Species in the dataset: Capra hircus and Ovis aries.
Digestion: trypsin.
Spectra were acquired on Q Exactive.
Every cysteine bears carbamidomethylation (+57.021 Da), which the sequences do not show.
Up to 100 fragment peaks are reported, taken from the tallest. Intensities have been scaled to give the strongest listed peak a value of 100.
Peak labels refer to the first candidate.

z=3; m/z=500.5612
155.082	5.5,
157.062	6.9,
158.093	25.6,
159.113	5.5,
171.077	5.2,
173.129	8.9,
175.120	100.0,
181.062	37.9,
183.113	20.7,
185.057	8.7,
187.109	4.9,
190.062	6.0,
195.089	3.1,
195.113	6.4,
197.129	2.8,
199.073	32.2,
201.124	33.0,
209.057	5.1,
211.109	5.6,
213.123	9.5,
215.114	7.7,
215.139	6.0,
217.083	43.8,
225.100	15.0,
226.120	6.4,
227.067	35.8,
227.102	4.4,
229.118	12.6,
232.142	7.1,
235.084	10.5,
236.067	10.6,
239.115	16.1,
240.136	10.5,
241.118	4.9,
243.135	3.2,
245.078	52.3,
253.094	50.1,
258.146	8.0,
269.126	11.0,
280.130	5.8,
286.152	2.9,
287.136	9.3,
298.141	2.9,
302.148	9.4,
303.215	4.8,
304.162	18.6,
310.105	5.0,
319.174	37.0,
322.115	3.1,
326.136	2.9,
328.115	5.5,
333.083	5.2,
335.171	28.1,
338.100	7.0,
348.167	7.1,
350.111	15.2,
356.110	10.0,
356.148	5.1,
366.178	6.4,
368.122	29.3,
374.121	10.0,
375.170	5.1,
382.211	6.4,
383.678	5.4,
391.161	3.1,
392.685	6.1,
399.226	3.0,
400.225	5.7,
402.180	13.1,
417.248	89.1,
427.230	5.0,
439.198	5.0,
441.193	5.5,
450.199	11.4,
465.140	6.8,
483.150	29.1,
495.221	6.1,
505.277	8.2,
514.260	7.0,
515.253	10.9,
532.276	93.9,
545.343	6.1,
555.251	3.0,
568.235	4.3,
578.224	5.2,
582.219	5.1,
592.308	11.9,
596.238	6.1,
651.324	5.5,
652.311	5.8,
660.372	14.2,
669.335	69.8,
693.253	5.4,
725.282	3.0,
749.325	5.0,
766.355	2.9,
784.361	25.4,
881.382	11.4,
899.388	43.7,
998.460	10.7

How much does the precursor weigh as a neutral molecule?
By the relation M = (m/z − 1.00728) × 3, M is 1498.662 Da.

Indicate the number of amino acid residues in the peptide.
The peptide is 12 residues long.

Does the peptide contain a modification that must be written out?
Nope.

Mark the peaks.
m/z 158.093: y1-17
m/z 175.120: y1
m/z 201.124: int. EV-28
m/z 211.109: int. EV-18
m/z 215.139: int. LE-28
m/z 217.083: int. ED-28
m/z 225.100: int. DH-28
m/z 227.067: int. ED-18
m/z 229.118: int. EV
m/z 240.136: b2-18
m/z 241.118: b2-17
m/z 243.135: int. LE
m/z 245.078: int. ED
m/z 253.094: int. DH
m/z 258.146: b2
m/z 286.152: y2-18
m/z 287.136: y2-17
m/z 304.162: y2
m/z 335.171: y5^2+
m/z 356.110: int. EDE-18
m/z 356.148: b3-17
m/z 366.178: int. HDL
m/z 368.122: int. DDH
m/z 374.121: int. EDE
m/z 383.678: y6-18^2+
m/z 392.685: y6^2+
m/z 400.225: y3-17
m/z 417.248: y3
m/z 441.193: y7-18^2+
m/z 450.199: y7^2+
m/z 483.150: int. DDHD
m/z 495.221: int. HDLE
m/z 514.260: y4-18
m/z 515.253: y4-17
m/z 532.276: y4
m/z 555.251: y9-18^2+
m/z 651.324: y5-18
m/z 652.311: y5-17
m/z 669.335: y5
m/z 766.355: y6-18
m/z 784.361: y6
m/z 881.382: y7-18
m/z 899.388: y7
m/z 998.460: y8

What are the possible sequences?
KEDEVDDHDLER
Est. probability: 99%

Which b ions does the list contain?
b2.

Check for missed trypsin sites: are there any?
Missed after K1; count 1.

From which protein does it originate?
Lipocalin/cytosolic fatty-acid binding domain-containing protein (LOC108634314, A0A452FCY4, Capra hircus), residues 141 to 152; the same sequence is also encoded elsewhere (other genes: 4).